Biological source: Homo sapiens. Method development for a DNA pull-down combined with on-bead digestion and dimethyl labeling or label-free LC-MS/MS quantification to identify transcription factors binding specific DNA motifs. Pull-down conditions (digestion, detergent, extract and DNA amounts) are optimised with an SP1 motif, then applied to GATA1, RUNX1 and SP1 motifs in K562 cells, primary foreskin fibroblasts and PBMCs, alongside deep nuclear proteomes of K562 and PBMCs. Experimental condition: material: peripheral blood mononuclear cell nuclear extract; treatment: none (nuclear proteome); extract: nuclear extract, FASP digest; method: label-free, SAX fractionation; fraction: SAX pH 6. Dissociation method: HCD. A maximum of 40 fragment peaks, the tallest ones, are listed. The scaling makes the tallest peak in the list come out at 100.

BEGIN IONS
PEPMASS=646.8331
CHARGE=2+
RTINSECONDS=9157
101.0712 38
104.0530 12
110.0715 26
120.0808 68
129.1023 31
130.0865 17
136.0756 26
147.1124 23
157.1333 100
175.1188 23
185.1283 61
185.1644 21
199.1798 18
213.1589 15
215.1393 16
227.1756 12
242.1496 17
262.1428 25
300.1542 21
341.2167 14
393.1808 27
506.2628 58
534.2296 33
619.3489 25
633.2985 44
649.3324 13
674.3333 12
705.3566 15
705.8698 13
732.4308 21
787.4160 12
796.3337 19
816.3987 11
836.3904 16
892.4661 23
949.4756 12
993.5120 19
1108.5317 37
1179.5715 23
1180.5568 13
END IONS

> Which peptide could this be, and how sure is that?
LADTC(+57.02)LLLMDK [99%]

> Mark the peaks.
imm. M (104.0530), y1-H2O (129.1023), y1-NH3 (130.0865), y1 (147.1124), a2 (157.1333), b2 (185.1283), LL-CO internal (199.1798), LL internal (227.1756), y2 (262.1428), b3 (300.1542), y3 (393.1808), y4 (506.2628), y5 (619.3489), y6 (732.4308), y7 (892.4661), y8 (993.5120), y9 (1108.5317), y10 (1179.5715)

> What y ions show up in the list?
y1, y2, y3, y4, y5, y6, y7, y8, y9 and y10.

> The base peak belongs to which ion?
mz=157.1333; ion=a2; description=the first 2 residues (LA), charge 1+, minus CO